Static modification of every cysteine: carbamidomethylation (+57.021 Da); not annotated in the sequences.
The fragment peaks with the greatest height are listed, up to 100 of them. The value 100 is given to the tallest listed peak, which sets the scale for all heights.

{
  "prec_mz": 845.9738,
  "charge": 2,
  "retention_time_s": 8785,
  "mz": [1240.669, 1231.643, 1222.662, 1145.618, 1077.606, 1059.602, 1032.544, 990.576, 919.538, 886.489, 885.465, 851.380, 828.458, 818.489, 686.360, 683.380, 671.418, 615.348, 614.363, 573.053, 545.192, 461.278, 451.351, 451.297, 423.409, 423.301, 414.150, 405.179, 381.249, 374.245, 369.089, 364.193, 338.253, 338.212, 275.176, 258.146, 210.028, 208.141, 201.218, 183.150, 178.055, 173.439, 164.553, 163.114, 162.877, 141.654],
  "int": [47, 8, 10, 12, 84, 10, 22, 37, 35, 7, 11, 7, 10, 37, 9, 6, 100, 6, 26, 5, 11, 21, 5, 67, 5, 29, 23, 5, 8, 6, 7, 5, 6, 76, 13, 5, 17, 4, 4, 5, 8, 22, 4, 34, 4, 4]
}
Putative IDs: {"(-17.03)-QILLYSATFPLSVQK": "99%"}
Elemental formula: C81H127N17O22 | Precursor mass error: -0.7 ppm | Explained intensity: 69% | Bond coverage: 10 of 14 | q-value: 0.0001 | Protein match: Probable ATP-dependent RNA helicase DDX6 (DDX6, P26196) | Organism: Homo sapiens
Identified fragments: y6 at 671.418 | y10 at 1077.606 | b3 at 338.212 | b4 at 451.297 | y11 at 1240.669 | y7 at 818.489 | y9 at 990.576 | y8 at 919.538 | a4 at 423.301 | b5 at 614.363 | y4 at 461.278 | y2 at 275.176 | y11-H2O at 1222.662 | y10-H2O at 1059.602 | y3 at 374.245 | b6-H2O at 683.380 | y2-NH3 at 258.146 | LYS internal at 364.193

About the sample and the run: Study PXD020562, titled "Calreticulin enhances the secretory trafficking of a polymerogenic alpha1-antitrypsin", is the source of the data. Derived from Homo sapiens. The sample: strain: Huh7.5; material: hepatoma cells; treatment: transfected with eYFP-ATZ; extract: GFP-Trap pull-down of eYFP-ATZ. The proteins underwent trypsin digestion. MS2 fragmentation method: HCD.